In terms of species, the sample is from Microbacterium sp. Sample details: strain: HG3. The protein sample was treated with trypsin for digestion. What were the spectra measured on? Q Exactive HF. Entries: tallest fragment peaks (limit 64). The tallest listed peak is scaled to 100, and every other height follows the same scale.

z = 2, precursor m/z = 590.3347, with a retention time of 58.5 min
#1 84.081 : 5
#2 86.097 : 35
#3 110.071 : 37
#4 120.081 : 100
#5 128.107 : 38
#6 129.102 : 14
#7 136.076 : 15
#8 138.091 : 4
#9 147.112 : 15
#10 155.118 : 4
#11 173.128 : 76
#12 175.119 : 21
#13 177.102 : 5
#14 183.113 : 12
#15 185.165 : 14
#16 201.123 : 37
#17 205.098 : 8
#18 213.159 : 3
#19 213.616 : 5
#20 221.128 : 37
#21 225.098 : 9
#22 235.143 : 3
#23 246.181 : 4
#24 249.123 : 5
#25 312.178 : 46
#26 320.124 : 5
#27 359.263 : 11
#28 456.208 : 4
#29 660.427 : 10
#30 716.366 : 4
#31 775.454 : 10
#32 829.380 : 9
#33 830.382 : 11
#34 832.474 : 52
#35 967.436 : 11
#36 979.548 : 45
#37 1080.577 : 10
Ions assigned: y1 +K at 147.112 | y2 +V at 246.181 | y3 +L at 359.263 | y6 +TTV at 660.427 | y7 +D at 775.454 | y8 +G at 832.474 | y9 +F at 979.548 | y10 +T at 1080.577 | b2 +VT at 201.123 | y1-18 at 129.102 | b2-18 at 183.113 | a2 at 173.128 | internal FG-28 at 177.102 | internal VL-28 at 185.165 | internal FG at 205.098 | internal VL at 213.159 | internal TF-28 at 221.128 | internal TF at 249.123 | internal FGD at 320.124 | immonium K-17 at 84.081 | immonium L/I at 86.097 | immonium F at 120.081
Potential peptides:
- VTFGDTTVLVK: very high, 99%
Theoretical neutral mass: 1178.6547 Da | Mass error: +0.1 ppm | Explained intensity: 70% | Cleavages seen: 8 of 10 | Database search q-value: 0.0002 | Measured neutral mass: 1178.655 Da